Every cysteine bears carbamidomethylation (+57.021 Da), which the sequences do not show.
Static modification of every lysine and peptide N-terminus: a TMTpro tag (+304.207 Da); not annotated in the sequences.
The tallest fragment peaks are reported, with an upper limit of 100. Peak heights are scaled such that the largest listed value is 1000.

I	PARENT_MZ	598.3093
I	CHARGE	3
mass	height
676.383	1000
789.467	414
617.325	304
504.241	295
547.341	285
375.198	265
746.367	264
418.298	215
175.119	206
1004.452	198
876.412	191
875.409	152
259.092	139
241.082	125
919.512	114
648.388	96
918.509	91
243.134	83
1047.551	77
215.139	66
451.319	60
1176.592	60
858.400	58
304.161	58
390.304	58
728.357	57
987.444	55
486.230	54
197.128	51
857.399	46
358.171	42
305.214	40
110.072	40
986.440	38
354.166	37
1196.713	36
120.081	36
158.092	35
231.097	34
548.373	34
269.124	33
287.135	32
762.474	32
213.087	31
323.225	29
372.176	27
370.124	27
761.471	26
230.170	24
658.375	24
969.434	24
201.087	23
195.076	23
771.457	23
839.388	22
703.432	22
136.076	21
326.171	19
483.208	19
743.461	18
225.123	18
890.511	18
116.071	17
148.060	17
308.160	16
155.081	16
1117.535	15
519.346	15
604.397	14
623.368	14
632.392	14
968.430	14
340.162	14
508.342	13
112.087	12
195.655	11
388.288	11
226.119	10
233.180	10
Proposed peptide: IEELEEELEAER (50%) or IEELEEEIEAER (50%)
These differ only by I and L, which have the same mass.
Explained peaks for the leading candidate:
175.119,y1 +R
304.161,y2 +E
375.198,y3 +A
504.241,y4 +E
617.325,y5 +L
746.367,y6 +E
875.409,y7 +E
1004.452,y8 +E
1117.535,y9 +L
418.298,b1 +I
547.341,b2 +E
676.383,b3 +E
789.467,b4 +L
918.509,b5 +E
1047.551,b6 +E
1176.592,b7 +E
158.092,y1-NH3
287.135,y2-NH3
358.171,y3-NH3
486.230,y4-H2O
728.357,y6-H2O
857.399,y7-H2O
986.440,y8-H2O
658.375,b3-H2O
771.457,b4-H2O
390.304,a1
519.346,a2
648.388,a3
761.471,a4
890.511,a5
201.087,int(EA)
215.139,int(EL-CO)
225.123,int(EL-H2O)
231.097,int(EE-CO)
241.082,int(EE-H2O)
243.134,int(EL)
259.092,int(EE)
354.166,int(EEL-H2O)
372.176,int(EEL)
112.087,immonium R-NH3
305.214,tag ion

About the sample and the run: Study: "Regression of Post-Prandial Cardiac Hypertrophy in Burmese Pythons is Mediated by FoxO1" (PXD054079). Sample species: Python bivittatus. Sample conditions: material: heart ventricle tissue; mixed: pooled feeding timepoints (TMT multiplex). Proteolysis was carried out with trypsin. Source instrument: Q Exactive HF-X. The peak lists were processed by MaxQuant, which moves fragments of known charge to their 1+ m/z.